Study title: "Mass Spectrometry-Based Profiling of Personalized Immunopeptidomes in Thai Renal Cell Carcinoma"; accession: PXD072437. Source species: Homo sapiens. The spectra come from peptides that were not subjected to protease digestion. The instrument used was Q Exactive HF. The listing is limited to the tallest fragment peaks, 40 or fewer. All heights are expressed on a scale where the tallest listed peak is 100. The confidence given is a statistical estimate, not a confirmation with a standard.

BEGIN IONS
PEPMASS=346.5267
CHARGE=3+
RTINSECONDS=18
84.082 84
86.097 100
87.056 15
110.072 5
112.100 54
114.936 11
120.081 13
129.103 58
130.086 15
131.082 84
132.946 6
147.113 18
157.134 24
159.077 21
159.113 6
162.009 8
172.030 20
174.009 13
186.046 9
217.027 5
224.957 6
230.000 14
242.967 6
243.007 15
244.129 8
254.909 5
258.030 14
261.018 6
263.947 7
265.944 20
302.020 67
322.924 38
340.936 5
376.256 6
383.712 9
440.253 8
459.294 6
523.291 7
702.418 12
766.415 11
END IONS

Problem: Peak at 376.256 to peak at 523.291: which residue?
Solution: The step is 147.035; methionine (M) with oxidation has residue mass 147.035 and matches it.

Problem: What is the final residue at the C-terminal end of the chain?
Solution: Residue: lysine (K).

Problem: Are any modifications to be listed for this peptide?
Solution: Yes, this peptide has oxidation on M6.

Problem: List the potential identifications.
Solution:
1. SAIDKM(+15.99)TKK 0.99

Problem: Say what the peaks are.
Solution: K-NH3 immonium = 84.082 | L/I immonium = 86.097 | y1-H2O = 129.103 | y1-NH3 = 130.086 | a2 = 131.082 | y1 = 147.113 | b2 = 159.077 | y3 = 376.256 | y6++ = 383.712 | y7++ = 440.253 | y4-CH4SO = 459.294 | y4 = 523.291 | y6-CH4SO = 702.418 | y6 = 766.415

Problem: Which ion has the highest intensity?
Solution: Ion L/I immonium is the peak at m/z 86.097: the immonium ion of leucine or isoleucine.

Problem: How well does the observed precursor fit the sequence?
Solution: Calculation gives m/z 346.5268, hence an error of -0.4 ppm.

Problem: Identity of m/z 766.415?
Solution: The annotation at m/z 766.415 is y6, which stands for the last 6 residues (DKMTKK), charge 1+.

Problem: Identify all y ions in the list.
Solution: y1, y3, y4, y6 and y7.